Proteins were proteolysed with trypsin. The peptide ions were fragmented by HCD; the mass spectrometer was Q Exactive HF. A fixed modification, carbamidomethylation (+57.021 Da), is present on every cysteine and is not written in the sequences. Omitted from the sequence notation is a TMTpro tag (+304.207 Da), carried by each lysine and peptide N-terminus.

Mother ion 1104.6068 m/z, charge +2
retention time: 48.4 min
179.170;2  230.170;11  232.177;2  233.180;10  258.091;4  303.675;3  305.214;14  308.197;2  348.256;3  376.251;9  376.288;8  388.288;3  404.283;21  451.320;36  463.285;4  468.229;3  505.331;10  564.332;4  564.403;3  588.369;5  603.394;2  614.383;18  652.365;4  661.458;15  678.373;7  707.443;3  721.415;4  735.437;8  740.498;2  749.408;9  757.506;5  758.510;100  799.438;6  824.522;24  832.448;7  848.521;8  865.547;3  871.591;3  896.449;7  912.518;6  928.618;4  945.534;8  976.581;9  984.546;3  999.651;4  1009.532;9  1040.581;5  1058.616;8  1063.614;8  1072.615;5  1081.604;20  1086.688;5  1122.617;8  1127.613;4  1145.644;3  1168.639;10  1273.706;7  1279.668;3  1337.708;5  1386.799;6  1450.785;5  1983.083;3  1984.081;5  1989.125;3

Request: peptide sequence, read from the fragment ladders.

Charge 2+ and m/z 1104.6068 put the neutral mass of the precursor at 2207.199 Da.

Reading the y ions from the C-terminus, with water plus a proton (19.018) as the start:
y1 451.320: +432.302 = K(+304.21)
y2 614.383: +163.063 = Y
y4 824.522: +210.139 = possibly L/I + P
y5 984.546: +160.024 = C(+57.02)
y6 1081.604: +97.058 = P
y7 1168.639: +87.035 = S
From the final y ion to the whole peptide (MH+): 1039.57 = unidentified residues

Reading from the N-terminal end, the b series starts at a proton (1.007):
b1 404.283: +403.276 = V with the terminal +304.21
b2 505.331: +101.048 = T
b3 652.365: +147.034 = M(+15.99)
b4 799.438: +147.073 = F
b5 912.518: +113.080 = L/I
b6 1040.581: +128.063 = Q
b7 1127.613: +87.032 = S

Partial sequence: VTM[Oxidation]FLQSPC<210.139>YK. L = Leu or Ile.

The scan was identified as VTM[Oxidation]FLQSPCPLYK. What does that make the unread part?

210.139 = PL (calculated 210.137)
Peptide mass: 2207.198 Da (calculated).

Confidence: 0.99
Identified fragments: {"intact tag": 305.214, "a_1": 376.288, "b_1": 404.283, "y_1": 451.320, "internal PCPL": 468.229, "b_2": 505.331, "b_3-CH4SO": 588.369, "y_2": 614.383, "b_3": 652.365, "b_4-CH4SO": 735.437, "b_4": 799.438, "y_4": 824.522, "b_5-CH4SO": 848.521, "b_5": 912.518, "b_6-CH4SO": 976.581, "y_5": 984.546, "b_6": 1040.581, "b_7-CH4SO": 1063.614, "parent-CH4SO²⁺": 1072.615, "y_6": 1081.604, "b_7": 1127.613, "y_7": 1168.639, "y_8-NH3": 1279.668}